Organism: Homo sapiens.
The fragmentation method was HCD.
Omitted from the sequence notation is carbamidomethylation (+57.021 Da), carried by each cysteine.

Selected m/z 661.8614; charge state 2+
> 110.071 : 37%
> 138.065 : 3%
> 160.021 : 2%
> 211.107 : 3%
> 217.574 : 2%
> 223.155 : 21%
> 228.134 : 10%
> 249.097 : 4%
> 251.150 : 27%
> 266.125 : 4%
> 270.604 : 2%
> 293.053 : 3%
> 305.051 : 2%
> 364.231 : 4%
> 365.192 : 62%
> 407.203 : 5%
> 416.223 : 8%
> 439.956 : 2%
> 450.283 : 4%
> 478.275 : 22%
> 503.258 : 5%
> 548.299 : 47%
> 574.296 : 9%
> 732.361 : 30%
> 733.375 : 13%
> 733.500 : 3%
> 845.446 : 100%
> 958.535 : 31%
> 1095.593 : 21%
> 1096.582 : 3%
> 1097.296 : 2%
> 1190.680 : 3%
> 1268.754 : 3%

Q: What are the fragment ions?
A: 416.223 [y4], 503.258 [y5 +S], 574.296 [y6 +A], 732.361 [y8 +AS], 845.446 [y9 +L], 958.535 [y10 +I], 1095.593 [y11 +H], 548.299 [y11(2+)], 228.134 [b2 +VQ], 365.192 [b3 +H], 478.275 [b4 +I], 211.107 [b2-17], 450.283 [a4], 223.155 [int. HI-28], 251.150 [int. HI], 266.125 [int. QH], 364.231 [int. HIL], 110.071 [imm. H]

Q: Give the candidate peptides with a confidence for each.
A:
1) VQHILASASPSGR	99%